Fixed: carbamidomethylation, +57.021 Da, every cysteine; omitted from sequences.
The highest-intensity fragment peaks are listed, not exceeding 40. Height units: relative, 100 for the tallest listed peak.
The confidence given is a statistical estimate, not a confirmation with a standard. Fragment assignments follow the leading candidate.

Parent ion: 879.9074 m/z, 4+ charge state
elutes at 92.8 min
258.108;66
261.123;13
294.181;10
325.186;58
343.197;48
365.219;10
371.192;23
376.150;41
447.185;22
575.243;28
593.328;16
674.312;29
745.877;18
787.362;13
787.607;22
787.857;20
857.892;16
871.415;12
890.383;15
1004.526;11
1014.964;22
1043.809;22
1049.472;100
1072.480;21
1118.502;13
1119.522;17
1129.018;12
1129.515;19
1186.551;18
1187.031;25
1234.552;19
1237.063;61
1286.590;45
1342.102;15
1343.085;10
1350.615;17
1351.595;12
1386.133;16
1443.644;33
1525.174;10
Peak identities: 258.108 [b3+], 261.123 [internal PY], 294.181 [y2+], 343.197 [a4+], 365.219 [y3+], 371.192 [b4+], 376.150 [internal PYD], 447.185 [internal PYDA], 575.243 [internal PYDAQ], 593.328 [y5+], 674.312 [internal PYDAQV], 745.877 [y12++], 871.415 [y7+], 1014.964 [y16++], 1049.472 [y26+++], 1072.480 [y17++], 1119.522 [y9+], 1129.018 [y18++], 1129.515 [y18++ isotope], 1234.552 [y10+], 1237.063 [y20++], 1286.590 [y21++], 1342.102 [y22-NH3++], 1350.615 [y22++], 1386.133 [y23++], 1443.644 [y24++], 1525.174 [y25++]
Best match: EAGIPYDAQVTDIDYMEDKKDFTYDEVAFK, probability 0.99
Formula: C158H230N34O55S
Calculated mass: 3515.5966 Da
Error: +1.1 ppm
Bonds covered: 18 of 29
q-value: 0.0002
Residues the ladder does not order: E1-G3, T11-D12, Y15-D18, F22-T23, Y24-D25, E26-V27, F29-K30

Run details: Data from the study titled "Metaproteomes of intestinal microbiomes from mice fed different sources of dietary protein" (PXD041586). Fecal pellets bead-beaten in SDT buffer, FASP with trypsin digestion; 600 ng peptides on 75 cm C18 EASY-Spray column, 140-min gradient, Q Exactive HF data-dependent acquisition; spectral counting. Experimental condition: strain: C57BL/6J; material: feces; treatment: 20% casein protein diet. For digestion, trypsin was used. Instrument: Q Exactive HF; fragmentation: HCD.